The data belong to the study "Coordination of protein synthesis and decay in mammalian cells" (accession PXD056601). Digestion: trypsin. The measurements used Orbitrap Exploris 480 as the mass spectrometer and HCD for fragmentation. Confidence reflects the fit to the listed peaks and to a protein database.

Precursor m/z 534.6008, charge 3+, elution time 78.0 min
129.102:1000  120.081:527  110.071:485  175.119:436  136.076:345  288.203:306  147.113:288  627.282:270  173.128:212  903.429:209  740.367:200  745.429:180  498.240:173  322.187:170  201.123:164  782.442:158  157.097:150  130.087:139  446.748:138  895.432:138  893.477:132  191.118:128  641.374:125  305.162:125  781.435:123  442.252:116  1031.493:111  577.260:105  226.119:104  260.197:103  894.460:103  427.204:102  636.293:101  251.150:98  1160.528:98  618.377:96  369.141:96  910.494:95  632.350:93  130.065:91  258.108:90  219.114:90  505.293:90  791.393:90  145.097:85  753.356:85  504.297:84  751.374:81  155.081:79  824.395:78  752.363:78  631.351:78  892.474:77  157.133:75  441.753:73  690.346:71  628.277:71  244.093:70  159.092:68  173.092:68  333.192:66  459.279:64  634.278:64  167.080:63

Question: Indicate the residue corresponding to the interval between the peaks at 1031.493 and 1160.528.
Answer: The spacing comes out at 129.035. That corresponds to glutamate (E), residue mass 129.043.

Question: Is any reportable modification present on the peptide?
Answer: None to report.

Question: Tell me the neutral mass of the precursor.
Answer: 1600.781 Da; that is (m/z − 1.00728) times 3.

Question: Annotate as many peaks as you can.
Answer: {"y(1) +R": 175.119, "y(3) +HD": 427.204, "y(4) +A": 498.240, "y(5) +E": 627.282, "y(6) +L": 740.367, "y(7) +Y": 903.429, "y(8) +Q": 1031.493, "y(9) +E": 1160.528, "b(2) +LS": 201.123, "a(2)": 173.128, "H immonium": 110.071, "Y immonium": 136.076}

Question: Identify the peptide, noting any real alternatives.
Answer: LSLQEQYLEAHDR [99%]

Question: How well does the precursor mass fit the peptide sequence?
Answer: The calculated m/z comes out at 534.6021, for an error of -2.5 ppm.

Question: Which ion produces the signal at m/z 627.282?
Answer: The m/z 627.282 peak is y(5), meaning the last 5 residues (EAHDR), charge 1+.

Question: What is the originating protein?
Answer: Nuclear autoantigenic sperm protein (Nasp, Q99MD9), residues 555 to 567.